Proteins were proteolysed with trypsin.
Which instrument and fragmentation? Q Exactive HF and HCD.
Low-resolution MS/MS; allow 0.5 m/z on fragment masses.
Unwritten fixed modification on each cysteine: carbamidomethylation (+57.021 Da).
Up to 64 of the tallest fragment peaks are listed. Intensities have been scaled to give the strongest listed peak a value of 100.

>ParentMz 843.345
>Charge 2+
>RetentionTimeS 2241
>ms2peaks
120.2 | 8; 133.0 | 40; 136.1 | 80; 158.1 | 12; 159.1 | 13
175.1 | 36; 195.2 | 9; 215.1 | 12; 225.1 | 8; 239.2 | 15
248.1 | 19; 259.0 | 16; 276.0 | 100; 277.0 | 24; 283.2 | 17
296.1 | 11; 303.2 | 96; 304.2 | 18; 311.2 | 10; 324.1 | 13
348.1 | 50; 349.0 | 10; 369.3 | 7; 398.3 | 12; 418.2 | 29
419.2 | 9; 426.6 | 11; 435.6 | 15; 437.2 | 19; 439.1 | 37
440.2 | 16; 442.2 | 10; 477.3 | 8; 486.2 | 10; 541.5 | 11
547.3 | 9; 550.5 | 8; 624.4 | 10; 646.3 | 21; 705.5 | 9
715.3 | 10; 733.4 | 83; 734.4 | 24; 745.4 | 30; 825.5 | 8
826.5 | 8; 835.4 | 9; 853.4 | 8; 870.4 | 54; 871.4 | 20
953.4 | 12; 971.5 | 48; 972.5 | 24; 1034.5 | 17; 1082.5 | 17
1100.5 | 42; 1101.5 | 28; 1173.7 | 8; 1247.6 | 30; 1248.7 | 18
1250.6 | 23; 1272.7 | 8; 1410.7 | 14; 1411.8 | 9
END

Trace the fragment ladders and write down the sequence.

Charge 2+ and m/z 843.345 put the neutral mass of the precursor at 1684.675 Da.

Reading from the C-terminal end, the y series starts at water plus a proton (19.018):
y1 175.1: +156.1 = R
y ion 303.2: +128.1 = a gap, perhaps K/Q, or A + G
y ion 418.2: +115.0 = D
y ion 547.3: +129.1 = E
y ion 646.3: +99.0 = V
y ion 733.4: +87.1 = S
y ion 870.4: +137.0 = H
y ion 971.5: +101.1 = T
y ion 1100.5: +129.0 = E
y ion 1247.6: +147.1 = F
y ion 1410.7: +163.1 = Y
Subtracting the last y ion from MH+: 275.0 = a gap, perhaps C(+57.02) + D, or F + K/Q, or K/Q + M(+15.99)

b series from the N-terminal end, starting value H+ (1.007):
b2 276.0: +275.0 = a gap, perhaps C(+57.02) + D, or F + K/Q, or K/Q + M(+15.99)
b3 439.1: +163.1 = Y
b ion 953.4: +514.3 = a gap of unknown composition

Together the steps give [gap 275.0]YFETHSVED[gap 128.1]R, with each open stretch written as its mass.

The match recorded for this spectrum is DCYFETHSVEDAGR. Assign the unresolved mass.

DC(+57.02) accounts for the 275.0 gap (calc. 275.058).
AG accounts for the 128.1 gap (calc. 128.059).
Total: 1684.679 Da calculated, 1684.675 Da from the precursor.

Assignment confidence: high, 99%
Peak identities: 120.2 Imm-F, 136.1 Imm-Y, 158.1 y1-NH3, 175.1 y1, 215.1 y2-NH3, 248.1 a2, 276.0 b2, 303.2 y3, 418.2 y4, 419.2 y4 13C, 439.1 b3, 486.2 y9 2+, 547.3 y5, 624.4 y11 2+, 646.3 y6, 715.3 b5 or y7-H2O, 733.4 y7, 734.4 y7 13C, 870.4 y8, 871.4 y8 13C, 953.4 b7, 971.5 y9, 972.5 y9 13C, 1082.5 y10-H2O, 1100.5 y10, 1101.5 y10 13C, 1247.6 y11, 1248.7 y11 13C, 1410.7 y12, 1411.8 y12 13C